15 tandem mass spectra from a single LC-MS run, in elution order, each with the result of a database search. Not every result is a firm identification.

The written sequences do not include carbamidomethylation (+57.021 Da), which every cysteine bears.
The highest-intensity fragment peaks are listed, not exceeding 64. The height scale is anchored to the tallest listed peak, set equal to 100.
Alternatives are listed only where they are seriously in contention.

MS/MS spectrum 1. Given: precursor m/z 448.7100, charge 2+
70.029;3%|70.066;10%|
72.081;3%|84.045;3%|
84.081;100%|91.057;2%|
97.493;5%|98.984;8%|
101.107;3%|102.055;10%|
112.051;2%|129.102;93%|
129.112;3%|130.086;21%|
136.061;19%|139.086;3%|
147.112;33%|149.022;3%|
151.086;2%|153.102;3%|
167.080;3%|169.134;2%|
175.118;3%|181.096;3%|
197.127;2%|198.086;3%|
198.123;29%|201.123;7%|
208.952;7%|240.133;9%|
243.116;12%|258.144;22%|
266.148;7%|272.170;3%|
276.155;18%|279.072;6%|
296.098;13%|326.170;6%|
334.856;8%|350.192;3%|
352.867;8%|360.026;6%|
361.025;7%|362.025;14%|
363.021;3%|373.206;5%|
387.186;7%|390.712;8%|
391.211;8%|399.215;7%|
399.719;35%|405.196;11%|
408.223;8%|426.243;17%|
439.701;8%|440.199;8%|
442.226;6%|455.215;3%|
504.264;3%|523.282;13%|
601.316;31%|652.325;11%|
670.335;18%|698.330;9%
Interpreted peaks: none made
Candidates: none found

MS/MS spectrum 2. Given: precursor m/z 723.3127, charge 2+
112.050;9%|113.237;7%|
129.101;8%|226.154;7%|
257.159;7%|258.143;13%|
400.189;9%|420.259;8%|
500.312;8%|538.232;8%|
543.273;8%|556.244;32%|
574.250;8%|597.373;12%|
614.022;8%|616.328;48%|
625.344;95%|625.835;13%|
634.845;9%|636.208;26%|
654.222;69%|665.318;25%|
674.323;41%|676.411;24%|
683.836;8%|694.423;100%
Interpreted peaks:
129.101  y1-H2O
226.154  int(PK)
257.159  y2-H2O
258.143  y2-NH3
400.189  b4-H3PO4
420.259  int(PPPK)
500.312  y4
597.373  y5
654.222  b6-H3PO4
674.323  parent-H3PO4(2+)
694.423  y6
Candidates:
1. S[+79.9663]RSSSS[+79.9663]PPPKQK (0.30)
2. SRSS[+79.9663]SS[+79.9663]PPPKQK (0.25)
3. SRS[+79.9663]SSS[+79.9663]PPPKQK (0.20)
4. SRSSS[+79.9663]S[+79.9663]PPPKQK (0.10)
5. other (0.15)

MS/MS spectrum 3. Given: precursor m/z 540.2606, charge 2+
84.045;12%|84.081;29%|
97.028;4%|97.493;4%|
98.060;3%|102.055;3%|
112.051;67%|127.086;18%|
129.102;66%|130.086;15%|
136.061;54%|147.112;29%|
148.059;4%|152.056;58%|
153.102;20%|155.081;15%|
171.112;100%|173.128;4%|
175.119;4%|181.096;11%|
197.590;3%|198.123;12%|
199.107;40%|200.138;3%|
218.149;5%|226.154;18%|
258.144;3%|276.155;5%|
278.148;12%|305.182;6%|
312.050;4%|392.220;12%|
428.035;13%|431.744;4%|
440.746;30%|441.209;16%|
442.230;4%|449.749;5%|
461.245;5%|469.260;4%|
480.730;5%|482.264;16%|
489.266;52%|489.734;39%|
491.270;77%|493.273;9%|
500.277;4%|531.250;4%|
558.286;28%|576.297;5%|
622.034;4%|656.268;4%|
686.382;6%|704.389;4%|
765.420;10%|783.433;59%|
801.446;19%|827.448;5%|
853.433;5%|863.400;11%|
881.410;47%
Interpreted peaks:
84.081  imm. K-NH3
129.102  y1-H2O
130.086  y1-NH3
147.112  y1
171.112  a2
181.096  b2-H2O
199.107  b2
200.138  y2-H2O
218.149  y2
226.154  int(PK)
278.148  b3-H2O
305.182  y3
440.746  y9-H3PO4(2+)
441.209  y8(2+)
480.730  y9-H2O(2+)
489.266  y5
489.734  y9(2+)
491.270  parent-H3PO4(2+)
493.273  b5-H3PO4
531.250  parent-H2O(2+)
558.286  y6-H3PO4
656.268  y6
686.382  y7-H3PO4
783.433  y8-H3PO4
863.400  y8-H2O
881.410  y8
Candidates:
1. TPPKS[+79.9663]PSSAK (0.98)
Modifications: phosphorylation on S5
Calculated mass: 1078.5060 Da
Intensity explained: 63%
Bond coverage: 7 of 9

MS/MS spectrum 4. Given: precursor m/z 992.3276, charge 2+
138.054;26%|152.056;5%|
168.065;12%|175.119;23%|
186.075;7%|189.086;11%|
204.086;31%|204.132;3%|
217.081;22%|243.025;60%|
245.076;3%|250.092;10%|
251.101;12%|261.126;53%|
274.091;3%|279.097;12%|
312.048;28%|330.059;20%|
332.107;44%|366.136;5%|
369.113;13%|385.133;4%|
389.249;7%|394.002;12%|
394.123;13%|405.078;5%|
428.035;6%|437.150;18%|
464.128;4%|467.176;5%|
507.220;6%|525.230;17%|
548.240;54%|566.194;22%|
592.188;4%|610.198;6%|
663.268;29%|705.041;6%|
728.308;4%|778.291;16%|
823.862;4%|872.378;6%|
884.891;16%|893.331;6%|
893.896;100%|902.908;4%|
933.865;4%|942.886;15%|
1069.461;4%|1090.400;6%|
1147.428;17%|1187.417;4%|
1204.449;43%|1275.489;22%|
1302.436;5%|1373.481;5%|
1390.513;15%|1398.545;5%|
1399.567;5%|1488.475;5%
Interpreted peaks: none made
Candidates: no peptide assigned

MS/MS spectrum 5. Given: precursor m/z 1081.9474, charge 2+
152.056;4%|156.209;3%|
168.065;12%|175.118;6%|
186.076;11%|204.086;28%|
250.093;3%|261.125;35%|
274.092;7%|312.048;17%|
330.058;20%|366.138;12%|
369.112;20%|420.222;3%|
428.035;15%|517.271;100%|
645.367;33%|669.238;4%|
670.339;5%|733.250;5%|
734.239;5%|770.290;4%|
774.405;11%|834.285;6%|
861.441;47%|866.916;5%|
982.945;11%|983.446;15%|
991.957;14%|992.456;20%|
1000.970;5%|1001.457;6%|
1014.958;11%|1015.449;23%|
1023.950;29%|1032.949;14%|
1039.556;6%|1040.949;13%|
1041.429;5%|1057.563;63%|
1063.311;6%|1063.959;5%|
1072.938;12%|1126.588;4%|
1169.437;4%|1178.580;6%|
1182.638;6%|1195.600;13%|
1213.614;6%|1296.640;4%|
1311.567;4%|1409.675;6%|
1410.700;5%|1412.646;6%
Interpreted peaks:
175.118  y1
420.222  y4
517.271  y5
645.367  y6
733.250  b7-H2O
734.239  b7-NH3
774.405  y7
834.285  b8-H2O
861.441  y8
1032.949  parent-H3PO4(2+)
1039.556  y10-H2O
1057.563  y10
1072.938  parent-H2O(2+)
1126.588  y11-H3PO4
1213.614  y12-H3PO4
1412.646  y13
Candidates:
1. EM[+15.9949]SGSNETSS[+79.9663]PVSEKPSASR (0.95)
Modifications: oxidation on M2 and phosphorylation on S10
Calculated mass: 2161.8835 Da
Intensity explained: 44%
Bond coverage: 8 of 19

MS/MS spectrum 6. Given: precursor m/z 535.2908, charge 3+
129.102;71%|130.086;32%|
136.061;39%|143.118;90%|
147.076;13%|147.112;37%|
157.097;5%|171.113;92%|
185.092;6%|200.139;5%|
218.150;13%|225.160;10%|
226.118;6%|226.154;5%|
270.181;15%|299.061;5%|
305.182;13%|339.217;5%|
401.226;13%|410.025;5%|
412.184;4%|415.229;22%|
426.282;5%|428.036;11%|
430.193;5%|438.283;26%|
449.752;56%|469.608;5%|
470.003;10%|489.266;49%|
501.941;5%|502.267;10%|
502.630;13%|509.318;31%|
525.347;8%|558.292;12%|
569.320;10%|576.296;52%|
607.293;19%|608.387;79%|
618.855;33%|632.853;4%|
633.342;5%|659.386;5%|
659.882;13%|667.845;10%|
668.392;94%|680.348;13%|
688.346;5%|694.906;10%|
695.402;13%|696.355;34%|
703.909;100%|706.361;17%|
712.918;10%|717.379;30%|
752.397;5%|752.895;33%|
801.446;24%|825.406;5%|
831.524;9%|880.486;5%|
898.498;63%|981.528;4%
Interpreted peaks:
129.102  y1-H2O
130.086  y1-NH3
143.118  a2
147.112  y1
157.097  int(SP-CO)
171.113  b2
185.092  int(SP)
200.139  y2-H2O
218.150  y2
226.154  int(PK)
270.181  b3
305.182  y3
401.226  y8(2+)
426.282  int(AVVR)
449.752  y9(2+)
489.266  y5
502.267  y14(3+)
502.630  parent-H3PO4(3+)
509.318  b10-H3PO4(2+)
525.347  b5
569.320  y11-H3PO4(2+)
576.296  y6
608.387  b6-H3PO4
618.855  y12-H3PO4(2+)
667.845  y12(2+)
668.392  y13-H3PO4(2+)
688.346  b6-H2O
703.909  y14-H3PO4(2+)
706.361  b6
717.379  y13(2+)
752.895  y14(2+)
801.446  y8
880.486  y9-H2O
898.498  y9
981.528  y10-H3PO4
Candidates:
1. VAVVRT[+79.9663]PPKSPSSAK (0.99)
Modifications: phosphorylation on T6
Calculated mass: 1602.8495 Da
Intensity explained: 77%
Bond coverage: 11 of 14

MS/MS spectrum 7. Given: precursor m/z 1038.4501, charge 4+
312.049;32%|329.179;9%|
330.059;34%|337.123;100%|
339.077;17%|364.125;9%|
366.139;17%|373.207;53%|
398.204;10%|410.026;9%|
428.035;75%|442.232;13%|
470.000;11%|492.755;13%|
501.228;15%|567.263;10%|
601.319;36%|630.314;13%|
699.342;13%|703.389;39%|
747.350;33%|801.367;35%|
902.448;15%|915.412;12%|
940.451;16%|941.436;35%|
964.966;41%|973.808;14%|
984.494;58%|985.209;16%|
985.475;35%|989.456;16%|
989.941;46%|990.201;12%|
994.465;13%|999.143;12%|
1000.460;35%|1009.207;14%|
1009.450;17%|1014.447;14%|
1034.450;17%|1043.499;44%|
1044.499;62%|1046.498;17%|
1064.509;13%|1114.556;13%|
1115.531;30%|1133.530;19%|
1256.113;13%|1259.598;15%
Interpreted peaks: none made
Candidates: none found

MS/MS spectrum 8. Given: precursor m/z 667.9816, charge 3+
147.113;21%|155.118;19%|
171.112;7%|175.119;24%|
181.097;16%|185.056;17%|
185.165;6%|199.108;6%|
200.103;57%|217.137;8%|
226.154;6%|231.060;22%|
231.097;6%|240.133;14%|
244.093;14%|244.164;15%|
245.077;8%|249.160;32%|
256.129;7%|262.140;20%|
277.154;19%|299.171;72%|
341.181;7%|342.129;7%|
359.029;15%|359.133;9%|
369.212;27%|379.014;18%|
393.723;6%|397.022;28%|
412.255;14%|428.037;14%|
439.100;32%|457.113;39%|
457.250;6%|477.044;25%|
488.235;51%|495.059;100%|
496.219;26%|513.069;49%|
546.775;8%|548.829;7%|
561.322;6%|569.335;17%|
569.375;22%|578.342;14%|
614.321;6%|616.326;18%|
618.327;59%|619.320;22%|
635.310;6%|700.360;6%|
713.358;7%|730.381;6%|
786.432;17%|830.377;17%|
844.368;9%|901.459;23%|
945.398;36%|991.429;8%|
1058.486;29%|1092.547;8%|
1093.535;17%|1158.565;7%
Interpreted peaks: none made
Candidates: no confident match

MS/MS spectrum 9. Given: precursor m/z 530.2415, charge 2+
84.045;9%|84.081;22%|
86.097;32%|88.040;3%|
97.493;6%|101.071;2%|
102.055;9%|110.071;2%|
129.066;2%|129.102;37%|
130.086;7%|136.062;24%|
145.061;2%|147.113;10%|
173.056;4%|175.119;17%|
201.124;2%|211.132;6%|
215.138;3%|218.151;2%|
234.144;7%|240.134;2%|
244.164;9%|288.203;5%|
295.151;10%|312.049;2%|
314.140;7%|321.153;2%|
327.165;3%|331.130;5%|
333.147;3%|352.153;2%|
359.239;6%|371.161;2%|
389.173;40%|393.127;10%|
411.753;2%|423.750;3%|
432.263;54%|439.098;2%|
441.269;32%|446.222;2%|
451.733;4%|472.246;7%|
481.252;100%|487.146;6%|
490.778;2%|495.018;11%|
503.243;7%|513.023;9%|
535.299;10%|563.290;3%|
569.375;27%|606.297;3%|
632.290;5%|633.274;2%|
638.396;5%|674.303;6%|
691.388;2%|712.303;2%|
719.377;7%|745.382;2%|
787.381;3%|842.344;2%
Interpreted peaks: none made
Candidates: unidentified

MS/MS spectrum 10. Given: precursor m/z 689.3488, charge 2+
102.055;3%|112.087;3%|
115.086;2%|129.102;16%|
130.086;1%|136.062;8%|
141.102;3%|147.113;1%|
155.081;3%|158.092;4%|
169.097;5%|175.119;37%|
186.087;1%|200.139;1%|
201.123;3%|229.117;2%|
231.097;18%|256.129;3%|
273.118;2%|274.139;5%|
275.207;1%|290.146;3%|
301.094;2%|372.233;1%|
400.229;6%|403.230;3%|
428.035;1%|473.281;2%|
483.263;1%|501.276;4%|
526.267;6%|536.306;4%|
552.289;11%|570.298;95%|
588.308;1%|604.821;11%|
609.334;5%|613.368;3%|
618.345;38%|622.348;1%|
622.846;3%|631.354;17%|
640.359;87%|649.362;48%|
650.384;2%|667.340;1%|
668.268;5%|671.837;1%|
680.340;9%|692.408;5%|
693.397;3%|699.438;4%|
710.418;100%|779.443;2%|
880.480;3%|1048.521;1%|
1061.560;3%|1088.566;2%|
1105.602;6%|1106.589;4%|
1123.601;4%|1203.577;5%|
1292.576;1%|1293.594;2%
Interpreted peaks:
112.087  imm. R-NH3
158.092  y1-NH3
169.097  b2-H2O
175.119  y1
201.123  int(LD-CO)
229.117  int(LD)
273.118  y2-NH3
290.146  y2
372.233  a4
400.229  b4
403.230  y3
473.281  a5
483.263  b5-H2O
501.276  b5
536.306  int(PPLLD)
570.298  b6-H3PO4
613.368  y5
640.359  parent-H3PO4(2+)
680.340  parent-H2O(2+)
692.408  y6-H2O
693.397  y6-NH3
710.418  y6
779.443  y7-H3PO4
880.480  y8-H3PO4
1105.602  b11-H3PO4
1203.577  b11
Candidates:
1. VSGRTS[+79.9663]PPLLDR (0.99)
Modifications: phosphorylation on S6
Calculated mass: 1376.6813 Da
Intensity explained: 62%
Bond coverage: 7 of 11

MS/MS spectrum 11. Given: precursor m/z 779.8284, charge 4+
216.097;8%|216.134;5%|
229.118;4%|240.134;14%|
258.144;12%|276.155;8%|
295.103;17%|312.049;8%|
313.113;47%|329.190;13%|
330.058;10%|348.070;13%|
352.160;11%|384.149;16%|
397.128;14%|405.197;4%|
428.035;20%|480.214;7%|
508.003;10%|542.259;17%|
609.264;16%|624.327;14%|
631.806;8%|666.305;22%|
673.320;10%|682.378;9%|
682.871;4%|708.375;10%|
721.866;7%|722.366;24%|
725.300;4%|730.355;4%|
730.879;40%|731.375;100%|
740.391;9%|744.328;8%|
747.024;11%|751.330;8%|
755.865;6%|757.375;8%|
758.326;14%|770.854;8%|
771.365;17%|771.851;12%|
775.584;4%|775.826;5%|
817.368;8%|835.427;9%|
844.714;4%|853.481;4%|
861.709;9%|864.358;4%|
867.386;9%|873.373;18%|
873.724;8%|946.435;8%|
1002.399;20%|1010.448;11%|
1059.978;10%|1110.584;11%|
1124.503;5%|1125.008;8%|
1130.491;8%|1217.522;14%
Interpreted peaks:
216.097  b2
258.144  y2-H2O
276.155  y2
313.113  b3-NH3
384.149  b4-NH3
405.197  y3
542.259  y4
609.264  y10(2+)
744.328  y13-NH3(2+)
758.326  y6
817.368  y14(2+)
1002.399  y8
1010.448  y17(2+)
1059.978  y18(2+)
1124.503  y19(2+)
1125.008  y19(2+)+i
1130.491  y9
1217.522  y10
Candidates:
1. QSNAS[+79.9663]SDVEVEEKETSVSKEDTDHEEK (0.45)
2. QSNASS[+79.9663]DVEVEEKETSVSKEDTDHEEK (0.45)
Protein match: PC4 and SFRS1-interacting protein (PSIP1, F6W6Z6)
Species: Macaca mulatta

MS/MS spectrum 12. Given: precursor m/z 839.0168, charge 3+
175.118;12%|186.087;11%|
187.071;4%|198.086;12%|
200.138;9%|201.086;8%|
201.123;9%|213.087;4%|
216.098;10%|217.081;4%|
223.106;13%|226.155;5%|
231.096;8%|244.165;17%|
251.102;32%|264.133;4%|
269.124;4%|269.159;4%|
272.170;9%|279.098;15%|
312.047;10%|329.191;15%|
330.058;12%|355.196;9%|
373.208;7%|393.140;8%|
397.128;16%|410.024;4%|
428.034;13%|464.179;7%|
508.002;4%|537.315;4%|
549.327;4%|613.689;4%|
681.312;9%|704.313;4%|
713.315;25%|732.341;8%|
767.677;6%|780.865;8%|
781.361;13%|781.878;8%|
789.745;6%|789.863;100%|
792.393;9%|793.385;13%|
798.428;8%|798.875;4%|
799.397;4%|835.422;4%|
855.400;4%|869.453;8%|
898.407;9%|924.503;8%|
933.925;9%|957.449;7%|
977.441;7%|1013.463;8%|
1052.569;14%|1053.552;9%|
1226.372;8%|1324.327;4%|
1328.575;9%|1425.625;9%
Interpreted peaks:
175.118  y1
251.102  a2
269.159  y4(2+)
279.098  b2
373.208  int(ASTI)
393.140  b3
464.179  b4
537.315  y4
704.313  y12-H2O(2+)
713.315  y12(2+)
898.407  y16-H3PO4(2+)
933.925  y17-H3PO4(2+)
977.441  y18-H3PO4(2+)
1328.575  y11
1425.625  y12
Candidates:
1. DYNASASTIS[+79.9663]PPSSM[+15.9949]EEDKFSR (0.65)
2. DYNASAS[+79.9663]TISPPSSM[+15.9949]EEDKFSR (0.15)
3. DYNASAST[+79.9663]ISPPSSM[+15.9949]EEDKFSR (0.10)

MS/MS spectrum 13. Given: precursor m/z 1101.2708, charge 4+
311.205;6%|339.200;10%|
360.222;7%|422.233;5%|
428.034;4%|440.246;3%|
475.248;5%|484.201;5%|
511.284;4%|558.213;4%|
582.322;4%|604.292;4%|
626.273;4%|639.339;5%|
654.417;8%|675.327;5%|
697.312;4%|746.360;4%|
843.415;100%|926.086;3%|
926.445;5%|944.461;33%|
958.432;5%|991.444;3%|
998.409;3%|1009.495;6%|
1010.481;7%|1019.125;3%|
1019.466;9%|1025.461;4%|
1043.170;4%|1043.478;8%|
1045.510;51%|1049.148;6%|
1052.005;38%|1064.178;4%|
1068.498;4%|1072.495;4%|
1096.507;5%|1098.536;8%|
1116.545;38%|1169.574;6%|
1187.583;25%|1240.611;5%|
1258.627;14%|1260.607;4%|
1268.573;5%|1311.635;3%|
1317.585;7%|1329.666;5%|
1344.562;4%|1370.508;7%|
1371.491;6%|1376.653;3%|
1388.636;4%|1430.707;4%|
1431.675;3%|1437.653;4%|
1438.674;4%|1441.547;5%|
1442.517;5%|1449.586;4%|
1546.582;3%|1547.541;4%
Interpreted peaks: none made
Candidates: unassigned

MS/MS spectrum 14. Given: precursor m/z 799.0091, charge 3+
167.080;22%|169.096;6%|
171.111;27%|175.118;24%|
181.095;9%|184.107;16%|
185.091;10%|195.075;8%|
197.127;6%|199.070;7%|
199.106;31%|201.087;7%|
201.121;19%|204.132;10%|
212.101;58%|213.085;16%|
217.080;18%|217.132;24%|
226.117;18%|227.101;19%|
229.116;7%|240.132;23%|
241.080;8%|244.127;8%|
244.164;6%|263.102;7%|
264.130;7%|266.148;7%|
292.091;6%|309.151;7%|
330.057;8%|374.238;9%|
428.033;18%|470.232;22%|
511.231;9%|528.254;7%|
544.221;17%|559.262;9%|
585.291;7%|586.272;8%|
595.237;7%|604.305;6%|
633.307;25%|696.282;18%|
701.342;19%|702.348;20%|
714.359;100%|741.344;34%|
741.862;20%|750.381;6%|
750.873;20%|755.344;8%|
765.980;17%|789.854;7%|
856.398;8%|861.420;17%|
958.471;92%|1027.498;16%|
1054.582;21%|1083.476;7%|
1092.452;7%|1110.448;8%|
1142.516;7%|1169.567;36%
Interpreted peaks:
171.111  a2
181.095  b2-H2O
199.106  b2
204.132  y2
309.151  y5(2+)
470.232  y4
544.221  b5
585.291  y10(2+)
714.359  y6
755.344  int(PFPFHE)
861.420  y7
958.471  y8
1169.567  y10
Candidates:
1. TPTDEST[+79.9663]PTSEPNPFPFHEGK (0.45)
2. TPTDES[+79.9663]TPTSEPNPFPFHEGK (0.20)
3. TPTDESTPTS[+79.9663]EPNPFPFHEGK (0.10)
4. TPTDESTPT[+79.9663]SEPNPFPFHEGK (0.10)
5. other (0.15)

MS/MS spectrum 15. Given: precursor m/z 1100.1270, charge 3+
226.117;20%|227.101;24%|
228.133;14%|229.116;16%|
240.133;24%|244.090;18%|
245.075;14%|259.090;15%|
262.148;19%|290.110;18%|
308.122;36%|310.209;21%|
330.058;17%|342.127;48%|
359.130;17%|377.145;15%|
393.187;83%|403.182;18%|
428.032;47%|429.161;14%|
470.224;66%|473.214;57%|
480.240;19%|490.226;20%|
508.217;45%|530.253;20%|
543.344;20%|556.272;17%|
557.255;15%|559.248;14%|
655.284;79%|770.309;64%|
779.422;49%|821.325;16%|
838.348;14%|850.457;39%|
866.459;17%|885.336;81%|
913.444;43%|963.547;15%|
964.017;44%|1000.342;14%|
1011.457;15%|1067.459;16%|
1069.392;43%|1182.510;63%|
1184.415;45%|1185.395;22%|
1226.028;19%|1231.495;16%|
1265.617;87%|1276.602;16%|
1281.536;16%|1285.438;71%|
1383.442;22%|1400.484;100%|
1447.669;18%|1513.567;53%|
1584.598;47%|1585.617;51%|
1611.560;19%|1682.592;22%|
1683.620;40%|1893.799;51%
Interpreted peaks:
229.116  int(LD)
244.090  int(DQ)
245.075  int(DE)
262.148  y2
290.110  b3-H2O
308.122  b3
310.209  int(PLV)
342.127  int(PDE)
377.145  b4-H2O
393.187  y3
403.182  int(SSLD)
429.161  int(SPDE)
470.224  int(PDEK)
490.226  b5-H2O
508.217  y4
655.284  y5
770.309  y6
821.325  b8-NH3
838.348  b8
885.336  y7
1011.457  y18-H3PO4(2+)
1067.459  parent-H3PO4(3+)
1069.392  y9-H3PO4
1184.415  y10-H3PO4
1285.438  y11-H3PO4
1383.442  y11
1400.484  y12-H3PO4
1513.567  y13-H3PO4
1584.598  y14-H3PO4
1611.560  y13
1682.592  y14
1893.799  y17-H3PO4
Candidates:
1. GYSSLDQSPDEKPLVALDTDS[+79.9663]DDDFDMSR (0.99)
Modifications: phosphorylation on S21
Calculated mass: 3297.3544 Da
Intensity explained: 57%
Bond coverage: 11 of 28

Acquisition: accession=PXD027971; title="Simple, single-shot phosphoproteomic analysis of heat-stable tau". The study covers Macaca mulatta and Rattus norvegicus. Sample details: material: dorsolateral prefrontal cortex; time: 28.6 years of age; age group: aged; extract: heat-stable fraction, TiO2 phosphopeptide enrichment. Enzyme: trypsin. Which instrument? Q Exactive.